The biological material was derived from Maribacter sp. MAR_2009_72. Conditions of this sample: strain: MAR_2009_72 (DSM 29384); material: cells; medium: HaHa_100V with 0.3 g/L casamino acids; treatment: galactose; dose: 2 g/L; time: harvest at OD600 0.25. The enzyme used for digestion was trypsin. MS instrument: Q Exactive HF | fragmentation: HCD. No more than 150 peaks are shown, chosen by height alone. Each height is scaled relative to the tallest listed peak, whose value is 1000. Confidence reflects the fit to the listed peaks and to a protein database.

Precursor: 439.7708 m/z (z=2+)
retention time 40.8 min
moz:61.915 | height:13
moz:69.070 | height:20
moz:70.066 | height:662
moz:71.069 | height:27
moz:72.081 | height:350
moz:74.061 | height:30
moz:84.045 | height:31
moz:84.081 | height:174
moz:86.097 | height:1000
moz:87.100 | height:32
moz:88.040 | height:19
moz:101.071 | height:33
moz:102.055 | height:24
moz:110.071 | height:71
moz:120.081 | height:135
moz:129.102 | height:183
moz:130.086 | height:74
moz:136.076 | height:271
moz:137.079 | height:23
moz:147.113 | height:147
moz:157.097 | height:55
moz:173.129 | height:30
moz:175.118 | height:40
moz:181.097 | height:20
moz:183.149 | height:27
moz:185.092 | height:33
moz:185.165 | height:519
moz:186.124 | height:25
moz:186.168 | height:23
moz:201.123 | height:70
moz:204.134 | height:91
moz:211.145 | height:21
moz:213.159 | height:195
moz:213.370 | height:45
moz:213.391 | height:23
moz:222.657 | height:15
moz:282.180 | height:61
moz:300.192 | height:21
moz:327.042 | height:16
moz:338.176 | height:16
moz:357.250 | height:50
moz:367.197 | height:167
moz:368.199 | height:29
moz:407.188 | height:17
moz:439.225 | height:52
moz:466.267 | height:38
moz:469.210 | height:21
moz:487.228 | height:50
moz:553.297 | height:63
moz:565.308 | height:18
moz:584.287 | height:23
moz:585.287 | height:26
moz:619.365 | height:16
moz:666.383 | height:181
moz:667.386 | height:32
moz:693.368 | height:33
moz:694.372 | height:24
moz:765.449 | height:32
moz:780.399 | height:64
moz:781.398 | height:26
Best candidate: IVLSVYGK, near certain, 99%
Mods: none | Theoretical neutral mass: 877.5273 Da | Precursor mass error: -0.3 ppm | Explained intensity: 68% | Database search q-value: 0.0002
Ions assigned: Imm-L/I 86.097 | a2 185.165 | Imm-V 72.081 | Imm-Y 136.076 | b2 213.159 | y1-H2O 129.102 | y6 666.383 | Imm-K-NH3 84.081 | y3 367.197 | y1 147.113 | y2 204.134 | y1-NH3 130.086 | int LS 201.123 | y5 553.297 | int VLS-H2O 282.180 | y4 466.267 | y6 isotope 667.386 | y7 765.449 | Imm-L/I isotope 87.100 | int LS-CO 173.129 | y3 isotope 368.199 | y2-H2O 186.124 | Imm-Y isotope 137.079 | a2 isotope 186.168 | int VLS 300.192